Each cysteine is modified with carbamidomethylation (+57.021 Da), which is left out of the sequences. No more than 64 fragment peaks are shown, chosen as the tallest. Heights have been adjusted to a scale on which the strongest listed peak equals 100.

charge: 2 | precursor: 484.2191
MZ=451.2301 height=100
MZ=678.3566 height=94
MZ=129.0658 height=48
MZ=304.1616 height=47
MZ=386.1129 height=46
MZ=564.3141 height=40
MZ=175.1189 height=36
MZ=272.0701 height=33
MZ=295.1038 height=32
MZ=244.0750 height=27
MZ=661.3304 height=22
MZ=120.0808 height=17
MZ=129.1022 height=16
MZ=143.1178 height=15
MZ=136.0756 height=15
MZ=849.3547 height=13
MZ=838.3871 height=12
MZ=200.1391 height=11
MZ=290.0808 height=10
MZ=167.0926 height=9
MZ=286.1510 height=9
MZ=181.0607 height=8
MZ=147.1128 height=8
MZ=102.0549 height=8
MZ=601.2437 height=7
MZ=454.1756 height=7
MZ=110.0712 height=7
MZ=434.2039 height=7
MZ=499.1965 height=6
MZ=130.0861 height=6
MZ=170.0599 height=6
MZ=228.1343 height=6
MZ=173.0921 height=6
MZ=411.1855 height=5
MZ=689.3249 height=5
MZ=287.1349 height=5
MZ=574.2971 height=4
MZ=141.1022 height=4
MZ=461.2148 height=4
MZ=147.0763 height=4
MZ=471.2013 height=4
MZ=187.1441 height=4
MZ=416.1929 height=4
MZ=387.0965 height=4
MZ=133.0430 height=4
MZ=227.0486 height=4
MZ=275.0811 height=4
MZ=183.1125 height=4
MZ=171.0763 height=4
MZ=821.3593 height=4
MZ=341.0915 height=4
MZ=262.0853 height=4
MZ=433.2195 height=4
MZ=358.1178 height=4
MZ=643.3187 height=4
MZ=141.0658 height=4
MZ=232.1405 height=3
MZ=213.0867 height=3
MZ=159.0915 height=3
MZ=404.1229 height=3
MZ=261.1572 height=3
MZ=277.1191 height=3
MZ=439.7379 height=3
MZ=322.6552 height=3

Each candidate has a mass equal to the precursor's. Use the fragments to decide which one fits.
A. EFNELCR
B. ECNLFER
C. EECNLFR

It is B, ECNLFER. Per candidate, the matched b and y ions number 3 for A, 8 for B and 2 for C.

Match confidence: 0.99
Peaks accounted for: y(3) (451.23) | y(5) (678.36) | y(2) (304.16) | b(3)-H2O (386.11) | y(4) (564.31) | y(1) (175.12) | b(2)-H2O (272.07) | y(5)-NH3 (661.33) | imm F (120.08) | y(6) (838.39) | NL-CO internal (200.14) | b(2) (290.08) | y(2)-H2O (286.15) | a(1) (102.05) | y(3)-NH3 (434.20) | b(4)-H2O (499.20) | NL internal (228.13) | y(6)-NH3++ (411.19) | y(2)-NH3 (287.13) | b(3)-NH3 (387.10) | imm C(cam) (133.04) | CN internal (275.08) | y(6)-NH3 (821.36) | a(2) (262.09) | y(3)-H2O (433.22) | b(3) (404.12) | LF internal (261.16) | FE internal (277.12)